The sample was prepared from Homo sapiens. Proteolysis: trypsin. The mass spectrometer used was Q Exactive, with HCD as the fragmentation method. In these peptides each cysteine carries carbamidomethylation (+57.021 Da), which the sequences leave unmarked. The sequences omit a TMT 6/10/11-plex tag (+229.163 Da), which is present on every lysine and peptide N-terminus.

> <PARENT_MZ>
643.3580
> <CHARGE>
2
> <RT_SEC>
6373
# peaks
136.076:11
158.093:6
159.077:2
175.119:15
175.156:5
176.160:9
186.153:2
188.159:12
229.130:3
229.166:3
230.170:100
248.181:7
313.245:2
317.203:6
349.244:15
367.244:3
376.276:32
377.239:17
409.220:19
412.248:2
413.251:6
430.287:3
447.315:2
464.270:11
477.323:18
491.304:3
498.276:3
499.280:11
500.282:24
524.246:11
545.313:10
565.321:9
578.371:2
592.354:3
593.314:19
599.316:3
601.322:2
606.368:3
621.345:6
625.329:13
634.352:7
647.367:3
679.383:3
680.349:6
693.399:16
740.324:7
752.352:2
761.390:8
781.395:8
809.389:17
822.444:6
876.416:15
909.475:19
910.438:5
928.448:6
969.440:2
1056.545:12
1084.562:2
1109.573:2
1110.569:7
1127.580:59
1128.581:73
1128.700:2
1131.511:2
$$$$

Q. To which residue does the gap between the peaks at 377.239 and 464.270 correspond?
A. A residue mass of 87.032, that of serine (S), matches the observed gap of 87.031.

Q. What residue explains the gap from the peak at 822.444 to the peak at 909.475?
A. Taking the difference yields 87.031, in agreement with serine (S), residue mass 87.032.

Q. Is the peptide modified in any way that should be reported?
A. No, none to report.

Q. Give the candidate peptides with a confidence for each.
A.
1. FSESETK (confidence 0.99)

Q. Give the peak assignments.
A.
m/z 230.17: whole tag
m/z 376.28: y1
m/z 909.48: y6
m/z 593.31: b3
m/z 477.32: y2
m/z 377.24: b1
m/z 809.39: b5
m/z 693.40: y4
m/z 349.24: a1
m/z 464.27: b2
m/z 565.32: a3
m/z 781.40: a5
m/z 634.35: precursor-H2O^2
m/z 680.35: b4
m/z 822.44: y5
m/z 910.44: b6
m/z 606.37: y3

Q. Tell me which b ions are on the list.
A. b1, b2, b3, b4, b5 and b6.

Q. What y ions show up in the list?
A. y1, y2, y3, y4, y5 and y6.

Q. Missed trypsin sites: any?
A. None.